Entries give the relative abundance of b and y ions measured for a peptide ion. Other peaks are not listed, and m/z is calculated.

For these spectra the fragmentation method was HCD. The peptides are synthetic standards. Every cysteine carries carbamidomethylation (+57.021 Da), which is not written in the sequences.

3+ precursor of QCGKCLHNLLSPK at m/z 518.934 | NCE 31
147.113=36 <y1>
244.166=100 <y2>
289.096=11 <b2>
331.198=40 <y3>
404.737=29 <y7^2>
442.697=5 <b7^2>
444.282=16 <y4>
461.279=5 <y8^2>
474.213=3 <b4>
499.718=4 <b8^2>
541.295=22 <y9^2>
556.260=5 <b9^2>
557.366=27 <y5>
605.342=5 <y10^2>
612.802=5 <b10^2>
633.853=59 <y11^2>
656.318=5 <b11^2>
671.409=63 <y6>
704.845=7 <b12^2>
713.868=26 <y12^2>
808.468=19 <y7>
921.552=6 <y8>
1081.582=4 <y9>

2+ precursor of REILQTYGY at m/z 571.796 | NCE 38
182.081=100 <y1>
239.103=64 <y2>
256.663=2 <b4^2>
286.151=10 <b2>
320.692=4 <b5^2>
399.235=33 <b3>
402.166=5 <y3>
503.214=1 <y4>
512.319=61 <b4>
640.378=55 <b5>
741.425=49 <b6>
904.489=14 <b7>
961.510=14 <b8>

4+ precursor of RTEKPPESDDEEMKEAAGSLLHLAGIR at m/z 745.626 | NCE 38
175.119=46 <y1>
258.150=7 <b4^2>
288.203=5 <y2>
306.677=22 <b5^2>
333.706=60 <y6^2>
345.224=19 <y3>
355.203=10 <b6^2>
387.199=29 <b3>
390.248=9 <y7^2>
416.262=71 <y4>
419.725=13 <b7^2>
446.790=6 <y8^2>
463.241=7 <b8^2>
490.306=4 <y9^2>
515.294=69 <b4>
518.817=8 <y10^2>
520.754=14 <b9^2>
529.346=97 <y5>
554.335=10 <y11^2>
578.267=25 <b10^2>
589.854=10 <y12^2>
601.268=10 <b15^3>
612.346=7 <b5>
624.948=7 <b16^3>
642.789=17 <b11^2>
654.375=12 <y13^2>
666.405=100 <y6>
707.310=38 <b12^2>
718.423=12 <y14^2>
772.830=18 <b13^2>
779.489=45 <y7>
836.878=6 <b14^2>
838.442=12 <b7>
848.464=7 <y16^2>
892.573=11 <y8>
901.399=10 <b15^2>
979.605=9 <y9>
1036.626=30 <y10>
1040.501=10 <b9>
1044.463=7 <b19^2>
1107.663=22 <y11>
1155.528=6 <b10>
1157.547=10 <b21^2>
1178.700=17 <y12>
1284.570=6 <b11>
1307.743=13 <y13>
1413.613=8 <b12>
1544.653=6 <b13>

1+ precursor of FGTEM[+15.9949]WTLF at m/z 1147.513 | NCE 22
566.297=3 <y4>
582.223=17 <b5>
713.333=10 <y5>
768.302=38 <b6>
869.350=48 <b7>
943.423=2 <y7>
982.434=100 <b8>
1000.444=3 <y8>

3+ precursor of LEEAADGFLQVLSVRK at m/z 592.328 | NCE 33
147.113=45 <y1>
243.134=47 <b2>
303.214=12 <y2>
372.177=12 <b3>
402.282=11 <y3>
471.808=12 <y8^2>
489.314=63 <y4>
545.343=11 <y9^2>
573.853=71 <y10^2>
602.398=77 <y5>
631.367=74 <y11^2>
666.885=100 <y12^2>
701.467=64 <y6>
702.404=73 <y13^2>
766.925=49 <y14^2>
829.525=69 <y7>
942.609=42 <y8>
1146.699=9 <y10>
1261.726=9 <y11>